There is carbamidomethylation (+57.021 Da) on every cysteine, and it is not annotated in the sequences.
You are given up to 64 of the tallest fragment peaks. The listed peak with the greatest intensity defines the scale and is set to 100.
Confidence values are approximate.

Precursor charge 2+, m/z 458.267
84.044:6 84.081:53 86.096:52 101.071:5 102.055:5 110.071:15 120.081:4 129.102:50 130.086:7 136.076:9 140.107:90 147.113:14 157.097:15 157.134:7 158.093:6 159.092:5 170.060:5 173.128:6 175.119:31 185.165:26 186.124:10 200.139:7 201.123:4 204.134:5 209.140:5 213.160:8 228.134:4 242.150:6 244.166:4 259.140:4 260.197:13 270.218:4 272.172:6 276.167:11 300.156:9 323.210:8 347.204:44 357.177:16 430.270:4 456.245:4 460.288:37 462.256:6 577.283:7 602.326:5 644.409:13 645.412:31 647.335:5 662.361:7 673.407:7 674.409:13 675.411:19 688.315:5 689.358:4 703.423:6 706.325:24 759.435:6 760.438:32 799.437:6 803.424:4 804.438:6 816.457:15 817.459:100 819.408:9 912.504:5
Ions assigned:
mz,ion
86.096,immonium L/I
129.102,a2
157.097,b2
158.093,y1-NH3
175.119,y1
259.140,y2-NH3
276.167,y2
347.204,y3
357.177,internal-GDK(prop)
456.245,b4
460.288,y4
644.409,y5
759.435,y6
799.437,y7-NH3
816.457,y7
Candidate: VGDK(prop)IATR, 90%
Formula: C39H70N12O13
Monoisotopic mass: 914.5185 Da
Intensity explained: 32%
Bond coverage: 7 of 7
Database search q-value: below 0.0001
Order not fixed by the main ion series: none

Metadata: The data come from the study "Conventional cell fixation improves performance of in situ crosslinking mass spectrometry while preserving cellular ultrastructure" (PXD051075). The study's record names Escherichia coli and Homo sapiens. Sample details: strain: A549; material: cells; treatment: 4% formaldehyde fixation; dose: 1 mM labeling reagent; time: 30 min labeling; medium: Ham's F-12K with 10% FBS. The sample was digested using trypsin. Acquisition: HCD on Orbitrap Eclipse.